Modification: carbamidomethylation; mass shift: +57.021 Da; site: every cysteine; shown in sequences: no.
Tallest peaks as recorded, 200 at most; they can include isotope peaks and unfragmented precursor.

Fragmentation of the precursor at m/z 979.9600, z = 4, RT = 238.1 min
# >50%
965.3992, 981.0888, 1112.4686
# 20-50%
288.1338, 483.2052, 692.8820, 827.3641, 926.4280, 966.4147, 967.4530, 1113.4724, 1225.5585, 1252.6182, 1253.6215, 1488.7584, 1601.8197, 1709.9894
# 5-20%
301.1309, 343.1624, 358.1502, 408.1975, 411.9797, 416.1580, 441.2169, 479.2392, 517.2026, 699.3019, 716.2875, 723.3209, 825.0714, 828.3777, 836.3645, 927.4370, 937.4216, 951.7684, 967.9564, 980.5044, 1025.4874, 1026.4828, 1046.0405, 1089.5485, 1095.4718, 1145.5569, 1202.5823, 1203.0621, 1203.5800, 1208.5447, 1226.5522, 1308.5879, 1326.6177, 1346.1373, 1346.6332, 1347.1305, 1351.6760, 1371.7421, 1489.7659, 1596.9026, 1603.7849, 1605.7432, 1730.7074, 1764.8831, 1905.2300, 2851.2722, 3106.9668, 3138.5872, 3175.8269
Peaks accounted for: 441.2169 [y(3)+], 699.3019 [y(5)+], 827.3641 [y(6)+], 926.4280 [y(7)+], 1025.4874 [y(8)+], 1252.6182 [y(10)+], 1351.6760 [y(11)+], 1488.7584 [y(12)+], 1603.7849 [y(13)+], 967.4530 [y(16)++], 1145.5569 [y(19)++], 1202.5823 [y(20)++], 1346.1373 [y(22)++], 408.1975 [b(4)+], 479.2392 [b(5)+], 836.3645 [b(8)+], 965.3992 [b(9)+], 483.2052 [b(9)++], 1112.4686 [b(10)+], 1225.5585 [b(11)+], 1326.6177 [b(12)+], 1208.5447 [b(11)-NH3+], 1308.5879 [b(12)-H2O+], 288.1338 [internal TW], 301.1309 [internal WN], 343.1624 [internal NDI], 416.1580 [internal WND], 517.2026 [internal TWND], 927.4370 [y(7)+ isotope], 967.9564 [y(16)++ isotope], 1026.4828 [y(8)+ isotope], 1113.4724 [b(10)+ isotope], 1226.5522 [b(11)+ isotope], 1253.6215 [y(10)+ isotope], 1346.6332 [y(22)++ isotope], 1347.1305 [y(22)++ 2nd isotope], 1489.7659 [y(12)+ isotope]
Match: AQAHAENNEFITWNDIQACVDHVNLVVQEEHER as its M+1 isotope [probable, 85%]; else something else [outside chance, 15%]
Modifications: only the fixed ones | Calculated monoisotopic mass: 3914.8031 Da

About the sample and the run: Species sampled: Homo sapiens. Conditions of this sample: material: ectopic endometriotic stromal cells; method: SILAC spike-in standard, Q Exactive LC-MS/MS. Digestion of the proteins employed trypsin. Method used for fragmentation: HCD.